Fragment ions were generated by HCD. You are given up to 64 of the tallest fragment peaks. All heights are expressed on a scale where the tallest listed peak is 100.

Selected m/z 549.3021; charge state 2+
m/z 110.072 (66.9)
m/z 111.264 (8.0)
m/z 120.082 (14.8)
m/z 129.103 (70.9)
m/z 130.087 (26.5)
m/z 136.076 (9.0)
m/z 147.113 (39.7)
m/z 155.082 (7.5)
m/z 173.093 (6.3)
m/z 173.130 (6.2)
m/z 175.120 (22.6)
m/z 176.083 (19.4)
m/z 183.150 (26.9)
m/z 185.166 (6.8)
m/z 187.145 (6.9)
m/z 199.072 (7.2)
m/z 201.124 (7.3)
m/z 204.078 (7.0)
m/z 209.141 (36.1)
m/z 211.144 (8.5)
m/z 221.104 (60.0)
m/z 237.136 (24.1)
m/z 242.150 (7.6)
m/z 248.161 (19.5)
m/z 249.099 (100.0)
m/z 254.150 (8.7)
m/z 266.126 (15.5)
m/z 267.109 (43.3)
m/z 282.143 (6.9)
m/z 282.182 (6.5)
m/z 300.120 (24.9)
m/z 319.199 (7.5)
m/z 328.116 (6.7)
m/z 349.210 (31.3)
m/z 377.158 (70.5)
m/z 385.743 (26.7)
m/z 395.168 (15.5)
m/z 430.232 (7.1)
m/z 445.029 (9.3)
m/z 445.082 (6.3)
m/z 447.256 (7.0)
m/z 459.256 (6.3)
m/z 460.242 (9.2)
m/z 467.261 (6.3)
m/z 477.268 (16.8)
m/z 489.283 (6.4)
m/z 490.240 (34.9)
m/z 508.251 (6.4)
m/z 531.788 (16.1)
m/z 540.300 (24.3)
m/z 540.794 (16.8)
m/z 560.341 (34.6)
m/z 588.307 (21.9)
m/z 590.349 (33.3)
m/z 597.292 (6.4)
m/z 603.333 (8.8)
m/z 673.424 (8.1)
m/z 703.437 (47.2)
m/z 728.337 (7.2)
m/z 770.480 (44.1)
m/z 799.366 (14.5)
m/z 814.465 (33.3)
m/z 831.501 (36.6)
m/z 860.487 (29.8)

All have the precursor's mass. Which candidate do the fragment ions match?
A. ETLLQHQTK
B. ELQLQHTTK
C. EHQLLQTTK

Pick C, EHQLLQTTK.

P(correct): 99%
Ions assigned: y1+ at 147.11; y2+ at 248.16; y3+ at 349.21; y4+ at 477.27; y5+ at 590.35; y6+ at 703.44; y7+ at 831.50; b2+ at 267.11; b3+ at 395.17; b4+ at 508.25; y1-H2O+ at 129.10; y1-NH3+ at 130.09; y4-H2O+ at 459.26; y4-NH3+ at 460.24; y7-NH3+ at 814.47; b2-H2O+ at 249.10; b3-H2O+ at 377.16; b4-H2O+ at 490.24; b5-H2O+ at 603.33; precursor-H2O++ at 540.30; precursor-NH3++ at 540.79; internal QL at 242.15; internal HQ at 266.13; immonium H at 110.07